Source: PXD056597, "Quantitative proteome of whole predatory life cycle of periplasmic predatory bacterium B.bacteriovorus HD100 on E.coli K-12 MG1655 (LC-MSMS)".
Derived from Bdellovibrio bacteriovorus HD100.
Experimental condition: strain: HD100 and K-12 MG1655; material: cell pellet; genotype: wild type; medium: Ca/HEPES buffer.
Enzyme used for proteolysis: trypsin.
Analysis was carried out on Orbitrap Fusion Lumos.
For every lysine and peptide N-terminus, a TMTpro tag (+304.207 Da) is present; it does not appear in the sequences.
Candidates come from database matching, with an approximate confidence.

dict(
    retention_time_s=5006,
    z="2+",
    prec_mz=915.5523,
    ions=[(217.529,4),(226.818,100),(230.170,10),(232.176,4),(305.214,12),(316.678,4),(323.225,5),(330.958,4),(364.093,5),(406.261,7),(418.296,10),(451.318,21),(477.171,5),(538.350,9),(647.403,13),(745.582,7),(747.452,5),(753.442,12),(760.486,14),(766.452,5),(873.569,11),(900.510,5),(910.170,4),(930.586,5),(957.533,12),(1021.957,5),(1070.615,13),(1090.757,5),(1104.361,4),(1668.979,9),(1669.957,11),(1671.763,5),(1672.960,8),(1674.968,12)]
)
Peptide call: TLQILGFGSASK
Match confidence: confident, 99%
Next best: none
Chemical formula: C71[13C]14H142N16[15N]4O23
Monoisotopic mass: 1829.0908 Da
Mass error: -0.4 ppm
Cleavages seen: 8 of 11
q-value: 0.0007
Protein's organism: Bdellovibrio bacteriovorus
Order taken from the database: L2-Q3, G8-A10
Marked peaks: tag ion at 305.21, b1+ at 406.26, y1+ at 451.32, y2+ at 538.35, b3+ at 647.40, y5+ at 753.44, b4+ at 760.49, b5+ at 873.57, y6+ at 900.51, b6+ at 930.59, y7+ at 957.53, y8+ at 1070.62